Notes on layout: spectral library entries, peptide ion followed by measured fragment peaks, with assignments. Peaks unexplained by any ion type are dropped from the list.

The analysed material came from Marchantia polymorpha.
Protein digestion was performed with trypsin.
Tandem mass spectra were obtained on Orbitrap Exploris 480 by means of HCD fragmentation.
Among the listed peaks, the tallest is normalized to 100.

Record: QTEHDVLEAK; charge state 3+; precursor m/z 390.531
129.102	83	y1-H2O
130.086	53	y1-NH3
147.113	72	y1
200.139	14	y2-H2O
213.087	8	b2-NH3
218.150	85	y2
239.605	20	b4-H2O++
243.134	15	internal LE
253.092	12	internal HD
297.119	47	b5-H2O++
329.181	55	y3-H2O
346.653	20	b6-H2O++
347.192	23	y3
364.124	13	internal EHD-H2O
382.136	7	internal EHD
406.218	15	y7++
460.275	35	y4
461.733	10	y8-H2O++
479.186	14	b4-NH3
559.344	11	y5
593.231	23	b5-H2O
594.214	100	b5-NH3
674.369	14	y6
692.300	9	b6-H2O
693.283	42	b6-NH3
806.367	11	b7-NH3
Estimated probability: 0.99

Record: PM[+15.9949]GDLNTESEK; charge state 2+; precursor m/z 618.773
129.102	46	y1-H2O
130.086	27	y1-NH3
147.112	43	y1
181.097	21	b2-CH4SO
205.064	10	internal M[+15.9949]G
245.095	41	b2
258.145	17	y2-H2O
276.155	12	y2
353.146	9	b4-CH4SO
363.187	39	y3
417.143	21	b4
492.229	16	y4
530.223	12	b5
586.773	59	p-CH4SO++
593.279	14	y5
644.270	12	b6
707.322	25	y6
820.404	32	y7
935.428	21	y8
992.453	100	y9
1075.490	62	y10-CH4SO
1139.493	31	y10
Estimated probability: 0.99

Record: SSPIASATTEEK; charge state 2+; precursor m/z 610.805
129.102	16	y1-H2O
130.086	11	y1-NH3
147.076	13	a2
147.112	19	y1
175.071	6	b2
183.149	82	internal PI-CO
211.144	29	internal PI
254.113	13	b3-H2O
258.144	6	y2-H2O
276.155	8	y2
282.181	12	internal PIA
506.244	7	y4
523.770	27	y10++
607.292	9	y5
678.329	13	y6
765.361	34	y7
818.387	7	y8-H2O
836.397	100	y8
949.481	28	y9
1046.533	13	y10
Estimated probability: 0.99

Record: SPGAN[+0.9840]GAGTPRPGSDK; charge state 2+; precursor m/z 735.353
129.102	8	y1-H2O
155.081	10	internal PG
157.097	49	a2
185.092	33	b2
224.103	18	b3-H2O
226.119	12	internal PGA
242.113	67	b3
285.155	34	a4
295.140	7	b4-H2O
313.149	32	b4
341.145	25	internal PGAN[+0.9840]
410.165	10	b5-H2O
428.177	28	b5
503.246	14	y5
521.767	15	y11++
538.227	7	b7-H2O
579.282	18	y12++
614.797	17	y13++
643.310	25	y14++
662.301	12	b15++
682.830	23	y15-H2O++
691.834	57	y15++
726.346	15	p-H2O++
726.845	17	p-NH3++
756.399	39	y7
914.470	31	y9
985.506	24	y10
1042.526	83	y11
1139.531	13	y12-H2O
1157.551	100	y12
1228.596	20	y13
1285.610	43	y14
Estimated probability: 0.99